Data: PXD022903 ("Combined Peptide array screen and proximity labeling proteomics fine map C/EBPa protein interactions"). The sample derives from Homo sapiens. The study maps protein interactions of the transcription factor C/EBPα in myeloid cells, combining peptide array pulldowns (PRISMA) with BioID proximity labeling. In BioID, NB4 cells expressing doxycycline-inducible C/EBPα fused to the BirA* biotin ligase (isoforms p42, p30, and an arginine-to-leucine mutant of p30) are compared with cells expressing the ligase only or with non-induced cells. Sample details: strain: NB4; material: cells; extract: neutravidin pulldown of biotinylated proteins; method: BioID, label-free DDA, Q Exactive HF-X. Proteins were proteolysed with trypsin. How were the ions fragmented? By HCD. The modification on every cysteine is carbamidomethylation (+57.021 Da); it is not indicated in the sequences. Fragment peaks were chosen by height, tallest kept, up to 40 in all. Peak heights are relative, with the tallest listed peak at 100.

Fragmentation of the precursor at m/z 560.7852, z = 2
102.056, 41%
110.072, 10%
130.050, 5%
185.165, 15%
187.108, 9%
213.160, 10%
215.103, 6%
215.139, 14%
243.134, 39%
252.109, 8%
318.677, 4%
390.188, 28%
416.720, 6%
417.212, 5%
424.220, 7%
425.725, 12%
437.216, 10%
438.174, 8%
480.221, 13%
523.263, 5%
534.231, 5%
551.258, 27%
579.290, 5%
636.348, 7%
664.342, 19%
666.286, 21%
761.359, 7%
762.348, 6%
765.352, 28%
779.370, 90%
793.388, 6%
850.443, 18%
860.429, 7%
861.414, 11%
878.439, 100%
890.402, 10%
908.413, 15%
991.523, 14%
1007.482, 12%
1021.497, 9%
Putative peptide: IEGLGGSVM[Oxidation]NK, probability 85%
Modified residues: oxidation on M9 | Molecular formula: C46H81N13O17S | Monoisotopic mass: 1119.5594 Da | Share of listed intensity explained: 33% | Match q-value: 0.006 | Residues the ladder does not order: G3-M9, N10-K11
Fragment ions:
102.056,imm E
215.139,a2
243.134,b2
860.429,b9
861.414,y9-NH3
878.439,y9
1007.482,y10